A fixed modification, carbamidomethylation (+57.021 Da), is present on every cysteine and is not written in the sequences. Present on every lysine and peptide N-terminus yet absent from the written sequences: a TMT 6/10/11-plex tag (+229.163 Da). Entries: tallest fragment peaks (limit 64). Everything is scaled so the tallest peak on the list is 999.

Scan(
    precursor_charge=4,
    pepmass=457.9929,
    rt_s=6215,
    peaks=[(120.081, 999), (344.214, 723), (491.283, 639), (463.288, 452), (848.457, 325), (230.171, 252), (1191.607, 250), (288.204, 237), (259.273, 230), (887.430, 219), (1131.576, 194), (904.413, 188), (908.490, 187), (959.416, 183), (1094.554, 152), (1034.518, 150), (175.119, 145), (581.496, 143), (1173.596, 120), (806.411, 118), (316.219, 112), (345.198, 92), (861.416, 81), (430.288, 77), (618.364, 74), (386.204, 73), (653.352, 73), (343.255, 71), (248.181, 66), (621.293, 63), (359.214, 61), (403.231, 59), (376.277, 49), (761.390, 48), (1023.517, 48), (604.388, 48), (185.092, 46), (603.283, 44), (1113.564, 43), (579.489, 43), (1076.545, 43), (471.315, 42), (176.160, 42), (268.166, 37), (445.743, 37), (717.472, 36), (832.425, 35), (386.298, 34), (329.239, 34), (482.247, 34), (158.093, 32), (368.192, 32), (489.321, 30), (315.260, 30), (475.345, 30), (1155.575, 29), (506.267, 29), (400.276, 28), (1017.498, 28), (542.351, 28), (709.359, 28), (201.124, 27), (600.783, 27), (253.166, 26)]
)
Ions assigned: 120.08 = immonium F | 158.09 = y1-NH3 | 175.12 = y1 | 230.17 = intact tag | 288.20 = y2 | 316.22 = a1 | 344.21 = b1 | 386.20 = y3-NH3 | 403.23 = y3 | 463.29 = a2 | 491.28 = b2 | 959.42 = b6 | 1023.52 = y8 | 1076.55 = y9-H2O | 1094.55 = y9 | 1173.60 = y10-H2O | 1191.61 = y10
Rank 1: NFFPADLQLIDLR + a calcium ion in place of two protons (+37.947 Da) (site open), high
From protein: Putative sporulation hydrolase CotR (cotR, O06996) | Position in protein: 99-111 | Taxon: Bacillus subtilis

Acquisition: Source organism: Bacillus subtilis PY79. Conditions of this sample: strain: PY79; material: mature spores; extract: high pH reversed-phase peptide fraction; fraction: 6. The proteins had been digested by trypsin. Acquisition instrument: Orbitrap Fusion.